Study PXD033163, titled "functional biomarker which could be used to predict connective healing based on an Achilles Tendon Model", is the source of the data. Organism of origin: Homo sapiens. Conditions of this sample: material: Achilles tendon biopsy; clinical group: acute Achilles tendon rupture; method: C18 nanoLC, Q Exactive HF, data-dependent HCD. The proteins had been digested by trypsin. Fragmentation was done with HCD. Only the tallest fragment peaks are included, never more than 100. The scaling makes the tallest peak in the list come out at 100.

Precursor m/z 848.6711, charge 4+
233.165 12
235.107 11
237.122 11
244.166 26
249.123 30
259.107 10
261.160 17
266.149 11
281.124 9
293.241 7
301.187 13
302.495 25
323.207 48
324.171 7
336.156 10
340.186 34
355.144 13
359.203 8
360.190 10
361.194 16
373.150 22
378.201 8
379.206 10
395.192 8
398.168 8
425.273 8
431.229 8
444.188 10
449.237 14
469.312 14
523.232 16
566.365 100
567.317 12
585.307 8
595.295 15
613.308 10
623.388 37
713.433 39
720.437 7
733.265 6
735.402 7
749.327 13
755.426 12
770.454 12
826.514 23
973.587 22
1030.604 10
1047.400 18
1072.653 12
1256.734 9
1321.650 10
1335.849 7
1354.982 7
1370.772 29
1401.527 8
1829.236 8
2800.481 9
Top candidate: [Carbamidomethyl]-SC[Carbamidomethyl]DKTHTC[Carbamidomethyl]PPC[Carbamidomethyl]PAPELLGGPSVFLFPPKPK, unlikely; alternatively SC[Carbamidomethyl]DKTH[Carbamidomethyl]TC[Carbamidomethyl]PPC[Carbamidomethyl]PAPELLGGPSVFLFPPKPK, unlikely
These differ only in where the modification sits.
Precursor neutral mass: 3390.655 Da
Annotation (first sequence): 244.166: y2, 266.149: int PAP, 323.207: int PPK, 340.186: int PEL, 355.144: int C[Carbamidomethyl]PP, 395.192: int PAPE, 431.229: int PSVF, 444.188: b7++, 469.312: y4, 523.232: int PPC[Carbamidomethyl]PA, 566.365: y5, 713.433: y6, 826.514: y7, 973.587: y8, 1047.400: b8, 1072.653: y9, 1256.734: y11, 1370.772: y13, 1401.527: b11